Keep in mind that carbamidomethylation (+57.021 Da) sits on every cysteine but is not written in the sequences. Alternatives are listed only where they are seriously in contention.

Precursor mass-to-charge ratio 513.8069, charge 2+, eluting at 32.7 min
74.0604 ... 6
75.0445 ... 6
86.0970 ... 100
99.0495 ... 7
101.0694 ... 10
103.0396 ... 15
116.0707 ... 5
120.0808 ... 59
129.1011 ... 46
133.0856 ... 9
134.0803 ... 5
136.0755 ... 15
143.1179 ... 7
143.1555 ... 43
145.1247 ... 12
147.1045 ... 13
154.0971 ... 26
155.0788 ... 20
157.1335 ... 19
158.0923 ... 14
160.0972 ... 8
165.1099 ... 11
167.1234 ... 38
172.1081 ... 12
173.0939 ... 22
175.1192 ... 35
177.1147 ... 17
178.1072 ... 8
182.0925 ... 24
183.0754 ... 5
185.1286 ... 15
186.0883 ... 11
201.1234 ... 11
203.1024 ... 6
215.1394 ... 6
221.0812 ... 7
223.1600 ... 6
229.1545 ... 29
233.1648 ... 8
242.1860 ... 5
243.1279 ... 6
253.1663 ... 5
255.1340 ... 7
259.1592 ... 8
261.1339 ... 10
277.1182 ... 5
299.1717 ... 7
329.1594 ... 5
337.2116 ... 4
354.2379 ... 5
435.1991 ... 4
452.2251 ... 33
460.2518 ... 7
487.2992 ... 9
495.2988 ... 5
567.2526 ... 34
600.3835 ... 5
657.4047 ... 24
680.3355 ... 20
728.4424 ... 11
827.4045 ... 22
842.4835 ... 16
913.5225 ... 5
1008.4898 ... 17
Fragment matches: imm. L/I 86.0970 | a2+ 157.1335 | y1-NH3+ 158.0923 | y1+ 175.1192 | b2+ 185.1286 | b3+ 299.1717 | y4+ 487.2992 | y5+ 600.3835 | y6+ 657.4047 | y7+ 728.4424 | y8+ 842.4835 | y9+ 913.5225
Potential peptides:
* LANAGLNVVR	99%
PTMs: none
Chemical formula: C44H79N15O13
Calculated monoisotopic mass: 1025.5982 Da
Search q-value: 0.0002
From protein: Helicase ATP-binding domain-containing protein (LOC112282469, A0A2K1KLE9)
Protein positions: 600-609
Another precursor seems to contribute: QAFLDNYR, 2+, precursor 513.75. Ions: y3+ 452.2251 | y4+ 567.2526 | y5+ 680.3355 | y6+ 827.4045

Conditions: Recorded for this sample: organism: Physcomitrella patens. The enzyme used for digestion was trypsin. Data acquired on Q Exactive.